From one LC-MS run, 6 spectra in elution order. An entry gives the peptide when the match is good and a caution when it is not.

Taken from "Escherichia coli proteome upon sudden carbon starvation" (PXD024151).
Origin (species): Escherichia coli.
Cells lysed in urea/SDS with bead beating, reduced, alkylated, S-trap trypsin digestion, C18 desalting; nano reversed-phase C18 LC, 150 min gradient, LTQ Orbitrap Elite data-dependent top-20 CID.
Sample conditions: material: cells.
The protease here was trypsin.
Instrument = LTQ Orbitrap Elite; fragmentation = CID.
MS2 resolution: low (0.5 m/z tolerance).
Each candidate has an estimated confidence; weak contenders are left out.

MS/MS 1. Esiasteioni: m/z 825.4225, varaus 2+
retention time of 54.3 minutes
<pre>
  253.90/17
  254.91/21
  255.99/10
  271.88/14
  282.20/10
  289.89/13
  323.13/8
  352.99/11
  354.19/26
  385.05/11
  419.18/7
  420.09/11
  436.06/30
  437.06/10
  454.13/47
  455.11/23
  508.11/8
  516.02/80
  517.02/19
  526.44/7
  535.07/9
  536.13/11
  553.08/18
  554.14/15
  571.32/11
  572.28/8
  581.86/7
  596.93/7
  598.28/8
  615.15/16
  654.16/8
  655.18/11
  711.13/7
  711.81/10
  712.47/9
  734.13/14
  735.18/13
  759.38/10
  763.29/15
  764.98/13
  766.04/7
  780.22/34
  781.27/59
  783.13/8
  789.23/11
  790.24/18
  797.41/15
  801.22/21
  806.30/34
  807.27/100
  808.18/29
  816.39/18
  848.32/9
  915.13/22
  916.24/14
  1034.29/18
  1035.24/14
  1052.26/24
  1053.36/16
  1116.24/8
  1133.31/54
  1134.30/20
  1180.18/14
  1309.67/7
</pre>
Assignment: ILLEQHNGEVPEDR as its M+1 isotope [confident, 99%]
Annotated peaks: y2+ = 289.89; y3+ = 419.18; y4+ = 516.02; y4+ isotope = 517.02; y9++ = 526.44; y5+ = 615.15; y11++ = 655.18; y12++ = 711.81; b6+ = 734.13; y7-H2O+ = 783.13; y7+ = 801.22; b7+ = 848.32; y8+ = 915.13; y8+ isotope = 916.24; b9+ = 1034.29; y9+ = 1052.26; y9+ isotope = 1053.36; b10-NH3+ = 1116.24; b10+ = 1133.31; b10+ isotope = 1134.30

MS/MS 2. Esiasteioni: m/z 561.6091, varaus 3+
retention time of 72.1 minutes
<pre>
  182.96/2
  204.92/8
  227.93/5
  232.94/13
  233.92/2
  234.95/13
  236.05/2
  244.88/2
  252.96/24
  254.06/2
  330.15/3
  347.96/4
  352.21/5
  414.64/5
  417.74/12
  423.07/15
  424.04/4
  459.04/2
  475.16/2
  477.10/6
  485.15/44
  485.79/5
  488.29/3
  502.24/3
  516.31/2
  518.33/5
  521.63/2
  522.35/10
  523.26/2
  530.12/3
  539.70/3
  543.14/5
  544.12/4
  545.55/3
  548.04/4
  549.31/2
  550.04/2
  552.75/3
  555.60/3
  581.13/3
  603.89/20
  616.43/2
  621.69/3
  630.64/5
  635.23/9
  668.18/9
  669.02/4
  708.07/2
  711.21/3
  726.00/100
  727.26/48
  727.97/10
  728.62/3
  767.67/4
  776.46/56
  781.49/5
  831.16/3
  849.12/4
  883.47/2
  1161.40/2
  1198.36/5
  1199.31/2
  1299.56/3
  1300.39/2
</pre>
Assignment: MTDEAGEDAKLVAVPH [confident, 99%]
Annotated peaks: a2+ = 204.92; b2+ = 232.94; y2-H2O+ = 234.95; y2+ = 252.96; b3+ = 347.96; y3+ = 352.21; y8++ = 417.74; y4+ = 423.07; y4+ isotope = 424.04; y9++ = 475.16; b4+ = 477.10; y5+ = 522.35; y5+ isotope = 523.26; b5-H2O+ = 530.12; y10++ = 539.70; b5+ = 548.04; b11++ = 581.13; y12++ = 603.89; b12-H2O++ = 621.69; b12++ = 630.64; y6+ = 635.23; y13++ = 668.18; y14++ = 726.00; y15++ = 776.46; b8-H2O+ = 831.16; b8+ = 849.12; b11+ = 1161.40

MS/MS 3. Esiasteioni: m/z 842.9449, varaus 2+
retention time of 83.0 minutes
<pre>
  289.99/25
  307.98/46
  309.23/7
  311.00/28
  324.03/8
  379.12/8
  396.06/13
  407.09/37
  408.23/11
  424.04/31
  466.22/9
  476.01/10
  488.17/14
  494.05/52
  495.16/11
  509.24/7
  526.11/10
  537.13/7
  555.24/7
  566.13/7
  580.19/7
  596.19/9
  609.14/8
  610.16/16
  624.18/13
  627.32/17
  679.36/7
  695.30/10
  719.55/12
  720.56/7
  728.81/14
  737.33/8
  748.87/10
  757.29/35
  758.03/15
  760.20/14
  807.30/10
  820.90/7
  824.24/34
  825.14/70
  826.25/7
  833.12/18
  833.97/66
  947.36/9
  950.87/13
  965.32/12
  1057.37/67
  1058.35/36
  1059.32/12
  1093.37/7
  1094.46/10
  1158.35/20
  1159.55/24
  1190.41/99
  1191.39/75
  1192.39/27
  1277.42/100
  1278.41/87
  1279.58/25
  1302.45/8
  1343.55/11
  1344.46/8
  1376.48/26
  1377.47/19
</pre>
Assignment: AVHVSPGALDAEAYGVK as its M+1 isotope [confident, 99%]
Annotated peaks: b3-H2O+ = 289.99; b3+ = 307.98; a4+ = 379.12; b4+ = 407.09; b4+ isotope = 408.23; y4+ or a5+ = 466.22; b5-H2O+ = 476.01; b5+ = 494.05; b5+ isotope = 495.16; y5+ = 537.13; y7+ = 737.33; y15++ = 757.29; prec-H2O++ = 833.12; b10+ = 947.36; y9+ = 965.32; y11+ = 1093.37; y12+ = 1190.41; y12+ isotope = 1191.39; y13+ = 1277.42; y13+ isotope = 1278.41; y14+ = 1376.48; y14+ isotope = 1377.47

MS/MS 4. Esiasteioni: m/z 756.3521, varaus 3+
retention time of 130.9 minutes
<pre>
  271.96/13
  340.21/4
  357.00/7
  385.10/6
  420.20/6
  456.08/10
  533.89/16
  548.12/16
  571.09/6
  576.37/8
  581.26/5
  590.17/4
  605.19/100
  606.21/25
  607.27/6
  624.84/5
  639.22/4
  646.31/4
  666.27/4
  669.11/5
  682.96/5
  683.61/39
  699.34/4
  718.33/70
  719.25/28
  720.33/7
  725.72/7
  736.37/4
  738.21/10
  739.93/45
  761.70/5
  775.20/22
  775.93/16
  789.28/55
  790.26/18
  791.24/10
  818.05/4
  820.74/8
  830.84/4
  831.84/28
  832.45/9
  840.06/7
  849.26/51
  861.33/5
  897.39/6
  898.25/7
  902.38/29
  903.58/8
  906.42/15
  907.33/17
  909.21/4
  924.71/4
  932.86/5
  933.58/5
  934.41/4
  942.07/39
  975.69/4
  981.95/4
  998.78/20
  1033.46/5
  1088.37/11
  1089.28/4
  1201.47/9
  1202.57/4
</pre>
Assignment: GDVLADGPSTDLGELALGQNMR, carrying a calcium ion in place of two protons (+37.947 Da) at an undetermined site [probable, 90%]
Annotated peaks: b3+ = 271.96; b4+ = 385.10; y3+ = 420.20; b5+ = 456.08; b11++ = 533.89; y4+ = 548.12; b6+ = 571.09; b12-H2O++ = 581.26; b12++ = 590.17; y5+ = 605.19; y5+ isotope = 606.21; b14++ = 683.61; y6+ = 718.33; y6+ isotope = 719.25; b15++ = 739.93; b16++ = 775.20; y7+ = 789.28; y7+ isotope = 790.26; b17++ = 831.84; y16++ = 849.26; y8+ = 902.38; y17++ = 906.42; y18++ = 942.07; y19++ = 998.78; y10+ = 1088.37; y10+ isotope = 1089.28; y11+ = 1201.47; y11+ isotope = 1202.57

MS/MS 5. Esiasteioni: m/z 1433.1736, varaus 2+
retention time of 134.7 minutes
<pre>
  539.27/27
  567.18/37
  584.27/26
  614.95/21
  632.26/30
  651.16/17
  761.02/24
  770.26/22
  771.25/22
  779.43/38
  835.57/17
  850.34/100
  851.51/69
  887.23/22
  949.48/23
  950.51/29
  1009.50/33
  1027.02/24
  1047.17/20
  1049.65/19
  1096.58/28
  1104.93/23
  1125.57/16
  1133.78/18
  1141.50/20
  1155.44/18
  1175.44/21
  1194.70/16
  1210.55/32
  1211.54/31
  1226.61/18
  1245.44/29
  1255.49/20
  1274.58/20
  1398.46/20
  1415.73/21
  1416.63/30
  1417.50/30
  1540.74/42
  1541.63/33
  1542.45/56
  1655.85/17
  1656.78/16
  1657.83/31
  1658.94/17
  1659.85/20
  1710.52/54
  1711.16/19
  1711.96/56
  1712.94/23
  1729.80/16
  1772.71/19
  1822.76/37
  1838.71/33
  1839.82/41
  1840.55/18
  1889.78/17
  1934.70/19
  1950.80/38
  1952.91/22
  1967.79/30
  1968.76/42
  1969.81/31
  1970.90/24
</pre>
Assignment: C(cam)TNPQ(-nh3)WKEQGLNSENFVAFNLTER [unlikely, 35%] / C(cam)TN(-nh3)PQWKEQGLNSENFVAFNLTER [unlikely, 35%]
Localization is not certain.
Annotated peaks, taking the likeliest candidate: b5-NH3+ = 567.18; b5+ = 584.27; y5+ = 632.26; b6+ = 770.26; y6+ = 779.43; y7+ = 850.34; y7+ isotope = 851.51; y8+ = 949.48; y9+ = 1096.58; y19++ = 1141.50; b9+ = 1155.44; y10+ = 1210.55; y21++ = 1245.44; y13+ = 1540.74; y13+ isotope = 1541.63; b14+ = 1655.85; b14+ isotope = 1656.78; y15+ = 1710.52; y16+ = 1838.71; y16+ isotope = 1839.82; y17+ = 1967.79; y17+ isotope = 1968.76

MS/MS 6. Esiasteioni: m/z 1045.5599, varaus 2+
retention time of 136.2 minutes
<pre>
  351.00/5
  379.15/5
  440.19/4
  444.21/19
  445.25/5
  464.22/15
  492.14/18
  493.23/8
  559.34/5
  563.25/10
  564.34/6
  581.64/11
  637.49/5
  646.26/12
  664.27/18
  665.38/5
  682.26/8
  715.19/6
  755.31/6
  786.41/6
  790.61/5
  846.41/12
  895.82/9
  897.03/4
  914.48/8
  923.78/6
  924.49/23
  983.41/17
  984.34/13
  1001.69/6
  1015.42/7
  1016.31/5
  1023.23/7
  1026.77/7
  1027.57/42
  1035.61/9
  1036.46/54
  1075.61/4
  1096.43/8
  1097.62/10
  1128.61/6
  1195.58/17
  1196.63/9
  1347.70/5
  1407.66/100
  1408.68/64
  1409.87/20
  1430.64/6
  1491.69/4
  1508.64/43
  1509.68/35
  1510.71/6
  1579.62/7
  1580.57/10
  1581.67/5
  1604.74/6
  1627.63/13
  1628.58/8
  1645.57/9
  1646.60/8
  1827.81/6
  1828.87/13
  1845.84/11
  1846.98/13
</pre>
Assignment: EIGPLATPDVLHWTDSLPK as its M+1 isotope [confident, 99%]
Annotated peaks: b4-H2O+ = 379.15; y4+ = 444.21; y4+ isotope = 445.25; b5-H2O+ = 492.14; y5+ = 559.34; b6-H2O+ = 563.25; b7-H2O+ = 664.27; b7-H2O+ isotope = 665.38; b7+ = 682.26; y13++ = 755.31; y14++ = 790.61; y7+ = 846.41; y16++ = 895.82; y8+ = 983.41; y8+ isotope = 984.34; prec-H2O++ = 1036.46; y9+ = 1096.43; y10+ = 1195.58; y10+ isotope = 1196.63; y12+ = 1407.66; y12+ isotope = 1408.68; y13-NH3+ = 1491.69; y13+ = 1508.64; y13+ isotope = 1509.68; y14+ = 1579.62; b15-H2O+ = 1627.63; b15-H2O+ isotope = 1628.58; b17-H2O+ = 1827.81; y17-H2O+ = 1828.87; b17+ = 1845.84